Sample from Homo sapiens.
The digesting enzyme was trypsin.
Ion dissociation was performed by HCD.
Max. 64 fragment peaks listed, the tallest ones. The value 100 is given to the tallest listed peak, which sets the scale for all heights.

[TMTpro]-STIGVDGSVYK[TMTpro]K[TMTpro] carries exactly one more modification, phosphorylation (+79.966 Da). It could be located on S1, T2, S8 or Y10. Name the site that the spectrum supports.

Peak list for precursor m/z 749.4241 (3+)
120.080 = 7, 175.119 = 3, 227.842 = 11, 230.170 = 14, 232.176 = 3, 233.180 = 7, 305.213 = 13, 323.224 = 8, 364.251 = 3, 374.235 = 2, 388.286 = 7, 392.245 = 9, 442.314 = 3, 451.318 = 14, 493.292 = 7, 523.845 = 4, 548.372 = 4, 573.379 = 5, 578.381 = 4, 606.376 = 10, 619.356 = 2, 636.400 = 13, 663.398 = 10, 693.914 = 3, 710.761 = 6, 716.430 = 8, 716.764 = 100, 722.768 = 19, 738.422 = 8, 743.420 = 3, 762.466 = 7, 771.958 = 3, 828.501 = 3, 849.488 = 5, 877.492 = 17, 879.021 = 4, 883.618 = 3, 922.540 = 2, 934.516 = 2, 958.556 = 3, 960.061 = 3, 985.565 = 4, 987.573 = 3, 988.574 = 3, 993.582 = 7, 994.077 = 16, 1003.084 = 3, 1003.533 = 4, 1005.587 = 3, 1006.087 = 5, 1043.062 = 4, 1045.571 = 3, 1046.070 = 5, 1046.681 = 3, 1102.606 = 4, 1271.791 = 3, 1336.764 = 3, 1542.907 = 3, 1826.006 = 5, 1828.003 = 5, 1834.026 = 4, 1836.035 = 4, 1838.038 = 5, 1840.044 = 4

There is a fit between y3^2 at 523.845, y4^2 at 573.379 and y3 at 1046.681 and S8, and none between y3^2 at 523.845, y4^2 at 573.379 and y3 at 1046.681 and Y10. Ion evidence (b3 at 606.376, b4 at 663.398 and b6 at 877.492) fits S8, not T2. Evidence: b3 at 606.376, b4 at 663.398 and b6 at 877.492. Fits S8. Does not fit S1. S8 is the modified position, so the peptide reads [TMTpro]-STIGVDGS[Phospho]VYK[TMTpro]K[TMTpro].

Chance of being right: 0.99
Peaks accounted for: 451.32 y1; 883.62 y2; 442.31 y2^2; 1046.68 y3; 523.85 y3^2; 573.38 y4^2; 392.25 b1; 493.29 b2; 606.38 b3; 663.40 b4; 762.47 b5; 877.49 b6; 934.52 b7; 1271.79 y6-H3PO4; 636.40 y6-H3PO4^2; 693.91 y7-H3PO4^2; 1542.91 y9-H3PO4; 771.96 y9-H3PO4^2; 828.50 y10-H3PO4^2; 879.02 y11-H3PO4^2; 1003.53 b8-H3PO4; 1102.61 b9-H3PO4; 849.49 b11-H3PO4^2; 364.25 a1; 578.38 a3; 716.76 prec-H3PO4^3; 743.42 prec-H2O^3; 305.21 intact tag